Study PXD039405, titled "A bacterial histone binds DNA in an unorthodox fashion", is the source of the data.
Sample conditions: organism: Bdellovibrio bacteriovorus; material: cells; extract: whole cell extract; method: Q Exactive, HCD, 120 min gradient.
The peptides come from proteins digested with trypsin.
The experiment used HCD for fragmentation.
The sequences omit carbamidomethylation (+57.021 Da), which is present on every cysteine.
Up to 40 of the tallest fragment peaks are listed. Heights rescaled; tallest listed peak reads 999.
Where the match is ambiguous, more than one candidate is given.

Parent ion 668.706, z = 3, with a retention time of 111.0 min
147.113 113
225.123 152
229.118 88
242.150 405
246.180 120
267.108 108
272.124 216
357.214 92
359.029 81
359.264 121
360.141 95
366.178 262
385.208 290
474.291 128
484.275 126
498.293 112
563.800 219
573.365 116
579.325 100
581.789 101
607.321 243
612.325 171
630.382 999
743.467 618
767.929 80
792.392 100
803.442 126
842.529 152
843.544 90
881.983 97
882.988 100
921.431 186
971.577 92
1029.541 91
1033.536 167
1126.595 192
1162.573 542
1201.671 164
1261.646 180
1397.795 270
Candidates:
#1 LQVEHPVTEEVLGVDLVK (secure, 99%)
PTMs: none
Formula: C90H150N22O29
Monoisotopic mass: 2003.0939 Da
Share of listed intensity explained: 80%
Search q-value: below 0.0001
Residues the ladder does not order: L1-Q2, V3-E4, P6-V7, T8-E9
What each peak is: y1+ at 147.113; b2-NH3+ at 225.123; int. VE at 229.118; b2+ at 242.150; y2+ at 246.180; int. EH at 267.108; int. GVD at 272.124; y3+ at 359.264; int. TEE at 360.141; int. VEH at 366.178; int. LGVD at 385.208; y4+ at 474.291; y5+ at 573.365; a5+ at 579.325; b10++ at 581.789; b5+ at 607.321; y6+ at 630.382; y7+ at 743.467; y14++ at 767.929; b7+ at 803.442; y8+ at 842.529; y16++ at 881.983; y9+ at 971.577; b9+ at 1033.536; b10+ at 1162.573; y11+ at 1201.671; b11+ at 1261.646; y13+ at 1397.795